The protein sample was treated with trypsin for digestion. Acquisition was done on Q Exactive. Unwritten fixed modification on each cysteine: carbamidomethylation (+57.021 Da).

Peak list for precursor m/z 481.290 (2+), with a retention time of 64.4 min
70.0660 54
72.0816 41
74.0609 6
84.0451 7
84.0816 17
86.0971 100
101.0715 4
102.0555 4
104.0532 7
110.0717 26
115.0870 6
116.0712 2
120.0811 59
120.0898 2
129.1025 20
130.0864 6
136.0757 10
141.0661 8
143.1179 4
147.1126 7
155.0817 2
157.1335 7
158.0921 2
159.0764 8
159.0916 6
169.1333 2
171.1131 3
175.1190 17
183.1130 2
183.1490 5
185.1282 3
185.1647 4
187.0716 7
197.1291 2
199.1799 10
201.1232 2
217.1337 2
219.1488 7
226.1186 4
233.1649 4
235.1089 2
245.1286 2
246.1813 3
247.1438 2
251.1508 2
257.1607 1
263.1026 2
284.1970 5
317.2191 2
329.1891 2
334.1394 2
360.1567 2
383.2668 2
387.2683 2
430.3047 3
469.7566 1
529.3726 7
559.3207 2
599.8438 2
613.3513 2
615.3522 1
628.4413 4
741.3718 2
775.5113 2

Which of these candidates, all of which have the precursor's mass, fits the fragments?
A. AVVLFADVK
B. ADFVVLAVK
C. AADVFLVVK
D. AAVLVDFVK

Best fit: B

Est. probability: 99%
Interpreted peaks:
- y1, 147.1126
- y2, 246.1813
- y3, 317.2191
- y4, 430.3047
- y5, 529.3726
- y6, 628.4413
- y7, 775.5113
- b2, 187.0716
- b3, 334.1394
- y1-H2O, 129.1025
- y1-NH3, 130.0864
- a2, 159.0764
- internal-AV-CO, 143.1179
- internal-LA-CO, 157.1335
- internal-AV, 171.1131
- internal-LA, 185.1282
- internal-FV-CO, 219.1488
- internal-DF-CO, 235.1089
- internal-FV, 247.1438
- internal-DF, 263.1026
- internal-VLA, 284.1970
- internal-VVLA, 383.2668
- immonium V, 72.0816
- immonium K-NH3, 84.0816
- immonium L/I, 86.0971
- immonium F, 120.0811